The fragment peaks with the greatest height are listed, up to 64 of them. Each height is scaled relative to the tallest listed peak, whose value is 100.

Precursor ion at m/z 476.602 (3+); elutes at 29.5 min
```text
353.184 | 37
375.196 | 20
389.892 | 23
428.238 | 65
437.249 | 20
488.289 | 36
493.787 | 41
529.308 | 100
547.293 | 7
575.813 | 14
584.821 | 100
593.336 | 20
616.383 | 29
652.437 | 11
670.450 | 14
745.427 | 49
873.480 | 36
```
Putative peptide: ELQALQEKLEAR (secure, 99%)
Calculated mass: 1426.7780 Da
Explained intensity: 89%
Cleavages seen: 8 of 11
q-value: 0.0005
Order taken from the database: E1-L2, E10-R12
Peak assignments:
m/z 529.308: y9^2
m/z 584.821: y10-NH3^2
m/z 428.238: y7-H2O^2
m/z 745.427: y6
m/z 493.787: y8^2
m/z 353.184: b3-H2O
m/z 873.480: y7
m/z 488.289: y4
m/z 616.383: y5
m/z 375.196: y3
m/z 593.336: y10^2
m/z 437.249: y7^2

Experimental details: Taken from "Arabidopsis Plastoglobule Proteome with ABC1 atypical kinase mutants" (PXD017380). The material is from Arabidopsis thaliana. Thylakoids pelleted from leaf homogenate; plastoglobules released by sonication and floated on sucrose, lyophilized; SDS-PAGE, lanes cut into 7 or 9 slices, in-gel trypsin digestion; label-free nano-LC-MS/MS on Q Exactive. Sample conditions: strain: Col-0; time: 2.5 weeks growth; medium: soil, 16 hour photoperiod. The proteins underwent trypsin digestion. Mass spectrometer: Q Exactive.